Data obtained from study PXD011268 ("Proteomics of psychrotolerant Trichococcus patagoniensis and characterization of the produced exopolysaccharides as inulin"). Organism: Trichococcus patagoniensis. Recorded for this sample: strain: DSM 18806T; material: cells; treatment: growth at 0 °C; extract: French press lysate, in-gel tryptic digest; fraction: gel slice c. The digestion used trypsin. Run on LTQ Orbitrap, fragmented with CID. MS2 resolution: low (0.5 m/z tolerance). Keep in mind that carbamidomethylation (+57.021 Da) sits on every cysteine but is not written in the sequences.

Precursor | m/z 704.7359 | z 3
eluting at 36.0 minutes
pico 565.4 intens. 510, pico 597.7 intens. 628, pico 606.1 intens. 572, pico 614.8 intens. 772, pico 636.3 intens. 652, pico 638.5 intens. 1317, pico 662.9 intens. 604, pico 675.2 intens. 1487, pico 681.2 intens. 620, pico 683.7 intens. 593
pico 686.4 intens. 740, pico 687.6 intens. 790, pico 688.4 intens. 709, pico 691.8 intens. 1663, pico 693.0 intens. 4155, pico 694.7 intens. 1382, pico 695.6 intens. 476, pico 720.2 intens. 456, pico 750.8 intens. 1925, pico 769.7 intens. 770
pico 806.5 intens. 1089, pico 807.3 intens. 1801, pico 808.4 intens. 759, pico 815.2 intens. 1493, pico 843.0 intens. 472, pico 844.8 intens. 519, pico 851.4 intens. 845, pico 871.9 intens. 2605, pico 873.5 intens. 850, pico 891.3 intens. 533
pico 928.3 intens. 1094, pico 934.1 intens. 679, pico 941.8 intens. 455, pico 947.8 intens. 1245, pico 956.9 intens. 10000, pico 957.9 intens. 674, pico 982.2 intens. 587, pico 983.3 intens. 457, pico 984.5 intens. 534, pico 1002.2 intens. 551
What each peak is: y6+ (687.6), y8+ +AD (873.5), y11++ +LLE (614.8), y14++ +GKS (750.8), y15++ +I (807.3), y16++ +E (871.9), y18++ +GL (956.9), y18+++ (638.5), y9-H2O+ (984.5)
Peptide: AQGLEIGKSLLEADKVELAK
Probability correct: 99%
Alternatives: none
Mods: none
Theoretical neutral mass: 2111.1838 Da
Matched intensity: 43%
Bonds covered: 7 of 19
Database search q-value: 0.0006
Neutral mass: 2111.186 Da
Residues whose order the peaks leave open: A1-Q2, G3-L4, G7-S9, L10-E12, A13-D14, K15-K20